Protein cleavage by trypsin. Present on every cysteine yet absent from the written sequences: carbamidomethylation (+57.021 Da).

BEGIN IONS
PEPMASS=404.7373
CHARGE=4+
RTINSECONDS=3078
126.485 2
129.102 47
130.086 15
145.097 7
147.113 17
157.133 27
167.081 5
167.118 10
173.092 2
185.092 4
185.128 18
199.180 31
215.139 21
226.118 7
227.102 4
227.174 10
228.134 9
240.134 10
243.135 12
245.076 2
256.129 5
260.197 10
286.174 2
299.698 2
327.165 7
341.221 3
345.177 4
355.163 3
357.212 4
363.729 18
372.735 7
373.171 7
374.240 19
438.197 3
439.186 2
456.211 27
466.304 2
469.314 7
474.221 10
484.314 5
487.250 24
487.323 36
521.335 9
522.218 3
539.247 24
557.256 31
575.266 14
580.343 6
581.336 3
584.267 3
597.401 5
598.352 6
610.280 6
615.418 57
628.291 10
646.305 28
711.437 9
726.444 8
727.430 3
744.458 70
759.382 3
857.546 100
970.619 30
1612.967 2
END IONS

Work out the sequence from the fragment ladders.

Taking the precursor at m/z 404.7373 with its charge of 4+, we get a neutral mass of 1614.920 Da.

y series, read from the C-terminus, beginning at water plus a proton (19.018):
y1 147.113: +128.095 = K
y2 260.197: +113.084 = L/I
y3 374.240: +114.043 = N
y4 487.323: +113.083 = L/I
y5 615.418: +128.095 = K
y6 744.458: +129.040 = E
y7 857.546: +113.088 = L/I
y8 970.619: +113.073 = L/I
From the last y ion to the whole peptide (MH+): 645.31 = a gap, not read here

Here is the b series, read from the N-terminus and starting from a proton (1.007):
b 373.171: +372.164 = a gap consistent with W + W
b 474.221: +101.050 = T
b 575.266: +101.045 = T
b 646.305: +71.039 = A
b 759.382: +113.077 = L/I

Putting the steps together: [372.164]TTALLEKLNLK. This is not a full sequence. L is written for L/I.

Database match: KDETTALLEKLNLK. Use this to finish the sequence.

Gap 372.164 -> KDE (372.164)
Peptide mass: 1614.919 Da (calculated).

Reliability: very high
Assigned peaks: 147.113 = y1, 260.197 = y2, 374.240 = y3, 487.323 = y4, 615.418 = y5, 744.458 = y6, 372.735 = y6^2, 857.546 = y7, 970.619 = y8, 521.335 = y9^2, 373.171 = b3, 474.221 = b4, 575.266 = b5, 646.305 = b6, 759.382 = b7, 129.102 = y1-H2O, 130.086 = y1-NH3, 357.212 = y3-NH3, 469.314 = y4-H2O, 299.698 = y5-NH3^2, 726.444 = y6-H2O, 727.430 = y6-NH3, 363.729 = y6-H2O^2, 226.118 = b2-H2O, 227.102 = b2-NH3, 355.163 = b3-H2O, 456.211 = b4-H2O, 557.256 = b5-H2O, 628.291 = b6-H2O, 345.177 = a3, 145.097 = int(TA-CO), 157.133 = int(AL-CO), 173.092 = int(TA), 185.128 = int(AL), 199.180 = int(LL-CO), 215.139 = int(LE-CO), 227.174 = int(LL), 228.134 = int(LN), 243.135 = int(LE), 245.076 = int(DE), 286.174 = int(TAL), 341.221 = int(LNL), 484.314 = int(LLEK)